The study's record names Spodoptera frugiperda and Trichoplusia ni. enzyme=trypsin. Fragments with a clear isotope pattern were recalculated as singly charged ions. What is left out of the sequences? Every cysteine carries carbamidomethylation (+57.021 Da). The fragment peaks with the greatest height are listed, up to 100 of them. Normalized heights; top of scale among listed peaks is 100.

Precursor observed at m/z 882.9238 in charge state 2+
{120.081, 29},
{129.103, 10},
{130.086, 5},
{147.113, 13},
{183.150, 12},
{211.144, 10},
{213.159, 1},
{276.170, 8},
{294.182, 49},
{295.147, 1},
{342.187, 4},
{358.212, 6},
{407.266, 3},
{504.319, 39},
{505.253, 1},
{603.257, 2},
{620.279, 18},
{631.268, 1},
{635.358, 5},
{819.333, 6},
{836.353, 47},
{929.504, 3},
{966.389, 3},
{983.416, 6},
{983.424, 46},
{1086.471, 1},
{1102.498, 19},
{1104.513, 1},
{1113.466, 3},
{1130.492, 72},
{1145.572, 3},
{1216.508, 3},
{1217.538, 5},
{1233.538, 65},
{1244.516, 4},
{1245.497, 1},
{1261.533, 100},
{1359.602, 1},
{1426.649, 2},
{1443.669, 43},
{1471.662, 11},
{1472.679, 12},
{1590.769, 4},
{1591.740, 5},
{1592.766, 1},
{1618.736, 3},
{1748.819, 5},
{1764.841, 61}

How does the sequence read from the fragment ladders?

With m/z 882.9238 and charge 2+, the precursor has a neutral mass of 1763.833 Da.

y series read C-terminus first; origin at water plus a proton (19.018):
y1 147.113: +128.095 = K
y2 294.182: +147.069 = F
y3 407.266: +113.084 = L/I
y4 504.319: +97.053 = P
y5 635.358: +131.039 = M
y7 929.504: +294.146 = perhaps F + F
y9 1145.572: +216.068 = a gap consistent with D + T, or E + S
Step from the last y ion to MH+: 619.27 = a gap that this step does not resolve

b ladder, read from the N-terminal end, beginning with a proton (1.007):
b 342.187: +341.180 = a gap that this step does not resolve
b 505.253: +163.066 = Y
b 620.279: +115.026 = D
b 836.353: +216.074 = a gap consistent with D + T, or E + S
b 983.424: +147.071 = F
b 1130.492: +147.068 = F
b 1261.533: +131.041 = M
b 1471.662: +210.129 = a gap consistent with L/I + P
b 1618.736: +147.074 = F
Delta (MH+ - H2O - last b): 128.09 = K

Putting the steps together: <gap 341.180>YD<gap 216.074>FFMPLFK. This is not a full sequence. L = Leu or Ile.

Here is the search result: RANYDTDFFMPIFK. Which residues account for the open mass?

Gap 341.180 -> RAN (341.181)
Gap 216.074 -> TD (216.075)
Whole peptide: calculated 1763.834 Da, measured 1763.833.

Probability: 99%
Matched peaks: 120.08 Imm-F; 129.10 y1-H2O; 130.09 y1-NH3; 147.11 y1; 183.15 int. PI-CO; 211.14 int. PI; 276.17 y2-H2O; 294.18 y2; 295.15 int. FF; 342.19 b3; 358.21 int. PIF; 407.27 y3; 504.32 y4; 505.25 b4; 603.26 b5-NH3; 620.28 b5; 631.27 b10^2; 635.36 y5; 819.33 b7-NH3; 836.35 b7; 929.50 y7; 966.39 b8-NH3; 983.42 b8; 1102.50 a9; 1113.47 b9-NH3; 1130.49 b9; 1145.57 y9; 1233.54 a10; 1244.52 b10-NH3; 1261.53 b10; 1443.67 a12; 1471.66 b12; 1618.74 b13; 1764.84 precursor